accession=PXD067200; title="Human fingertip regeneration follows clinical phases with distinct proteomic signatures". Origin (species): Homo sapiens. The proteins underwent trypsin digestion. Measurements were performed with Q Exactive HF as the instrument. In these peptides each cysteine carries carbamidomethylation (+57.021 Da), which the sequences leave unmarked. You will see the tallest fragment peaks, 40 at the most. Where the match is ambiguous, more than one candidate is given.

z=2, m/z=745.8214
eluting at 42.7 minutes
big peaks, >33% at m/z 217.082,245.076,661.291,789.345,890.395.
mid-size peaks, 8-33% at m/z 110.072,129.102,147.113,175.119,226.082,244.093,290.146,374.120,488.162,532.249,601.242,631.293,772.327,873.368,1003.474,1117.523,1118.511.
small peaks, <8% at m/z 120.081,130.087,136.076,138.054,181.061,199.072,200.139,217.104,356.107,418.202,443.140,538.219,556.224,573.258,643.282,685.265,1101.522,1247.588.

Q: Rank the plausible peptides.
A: DEENLTQENQDR
ID confidence: very high, 99%

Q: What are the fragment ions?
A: y1 (175.119); y2 (290.146); y3 (418.202); y4 (532.249); y5 (661.291); y6 (789.345); y7 (890.395); y8 (1003.474); y9 (1117.523); b2 (245.076); b3 (374.120); b4 (488.162); b5 (601.242); y5-18 (643.282); y6-17 (772.327); y7-17 (873.368); b3-18 (356.107); b6-17 (685.265); a2 (217.082); int(EN-18) (226.082); int(EN) (244.093)